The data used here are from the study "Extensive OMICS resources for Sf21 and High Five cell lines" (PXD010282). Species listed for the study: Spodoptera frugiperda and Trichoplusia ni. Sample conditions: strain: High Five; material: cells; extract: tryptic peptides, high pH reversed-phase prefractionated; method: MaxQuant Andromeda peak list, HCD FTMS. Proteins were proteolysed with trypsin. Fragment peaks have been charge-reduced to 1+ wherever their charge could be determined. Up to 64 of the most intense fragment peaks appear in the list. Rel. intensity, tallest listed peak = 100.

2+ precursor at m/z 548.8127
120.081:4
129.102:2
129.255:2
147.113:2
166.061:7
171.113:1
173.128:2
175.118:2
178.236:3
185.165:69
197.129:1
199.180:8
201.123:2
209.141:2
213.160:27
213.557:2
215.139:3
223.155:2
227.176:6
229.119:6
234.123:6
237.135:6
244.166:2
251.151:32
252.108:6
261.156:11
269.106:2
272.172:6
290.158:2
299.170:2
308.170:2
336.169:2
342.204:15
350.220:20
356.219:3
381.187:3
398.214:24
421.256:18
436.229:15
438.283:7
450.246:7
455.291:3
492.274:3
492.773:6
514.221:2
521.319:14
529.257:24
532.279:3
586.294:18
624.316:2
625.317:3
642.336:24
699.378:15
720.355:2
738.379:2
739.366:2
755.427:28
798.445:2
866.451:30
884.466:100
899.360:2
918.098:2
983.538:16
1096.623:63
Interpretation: LVELLMHNK
Probability correct: 0.99
Alternative assignments: none in contention
Monoisotopic mass: 1095.6111 Da
Mass error: -0.2 ppm
Intensity explained: 68%
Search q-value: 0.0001
Observed mass: 1095.611 Da
Order not fixed by the main ion series: none
What each peak is: 129.102 (y1-H2O), 147.113 (y1), 185.165 (a2), 199.180 (internal-LL-CO), 201.123 (internal-VE-CO), 213.160 (b2), 227.176 (internal-LL), 229.119 (internal-VE), 252.108 (internal-HN), 261.156 (y2), 269.106 (internal-MH), 342.204 (b3), 356.219 (internal-ELL), 381.187 (y3-NH3), 398.214 (y3), 455.291 (b4), 492.274 (y8²⁺), 529.257 (y4), 625.317 (y5-NH3), 642.336 (y5), 755.427 (y6), 866.451 (y7-H2O), 884.466 (y7), 983.538 (y8), 1096.623 (p)